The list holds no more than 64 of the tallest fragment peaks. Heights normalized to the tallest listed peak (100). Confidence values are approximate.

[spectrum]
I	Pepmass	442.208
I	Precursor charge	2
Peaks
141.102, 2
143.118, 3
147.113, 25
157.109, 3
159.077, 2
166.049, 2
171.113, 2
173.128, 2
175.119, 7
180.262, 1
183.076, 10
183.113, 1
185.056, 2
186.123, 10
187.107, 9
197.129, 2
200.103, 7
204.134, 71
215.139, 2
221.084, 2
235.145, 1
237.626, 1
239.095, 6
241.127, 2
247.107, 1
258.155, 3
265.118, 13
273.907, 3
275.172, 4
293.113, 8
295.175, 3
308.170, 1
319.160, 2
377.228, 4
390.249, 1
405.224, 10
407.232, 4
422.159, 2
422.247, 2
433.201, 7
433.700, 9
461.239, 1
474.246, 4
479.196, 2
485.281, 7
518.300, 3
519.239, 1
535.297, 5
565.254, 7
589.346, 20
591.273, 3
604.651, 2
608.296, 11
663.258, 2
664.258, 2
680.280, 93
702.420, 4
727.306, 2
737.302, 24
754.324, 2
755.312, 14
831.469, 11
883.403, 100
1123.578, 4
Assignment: RTFC[Carbamidomethyl]DGK (prob. 0.99)
Elemental formula: C36H58N12O12S
Calculated monoisotopic mass: 882.4018 Da
Cleavages seen: 6 of 6
Peak annotations:
mz,ion
147.113,y1
186.123,y2-H2O
187.107,y2-NH3
204.134,y2
241.127,b2-NH3
258.155,b2
319.160,y3
377.228,a3
405.224,b3
433.201,precursor-H2O++
479.196,y4
565.254,b4
663.258,b5-NH3
680.280,b5
727.306,y6
737.302,b6
883.403,precursor

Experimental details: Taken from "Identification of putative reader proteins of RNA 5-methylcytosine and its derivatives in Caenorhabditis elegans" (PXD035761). Species: Caenorhabditis elegans. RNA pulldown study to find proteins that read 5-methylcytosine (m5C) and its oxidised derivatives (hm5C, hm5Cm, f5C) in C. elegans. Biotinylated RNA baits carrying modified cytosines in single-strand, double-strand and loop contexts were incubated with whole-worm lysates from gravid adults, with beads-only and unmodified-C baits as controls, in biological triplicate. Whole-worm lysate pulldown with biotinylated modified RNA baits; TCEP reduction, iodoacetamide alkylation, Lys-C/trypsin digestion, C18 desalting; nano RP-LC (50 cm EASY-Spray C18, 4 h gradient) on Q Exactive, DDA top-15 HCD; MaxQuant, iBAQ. The sample: material: whole worm lysate, RNA bait pulldown; time: gravid adult; medium: NGM plates with E. coli HB101. The sample was digested using trypsin. Instrument | Q Exactive. The software merged each recognised isotope cluster into one peak at charge 1.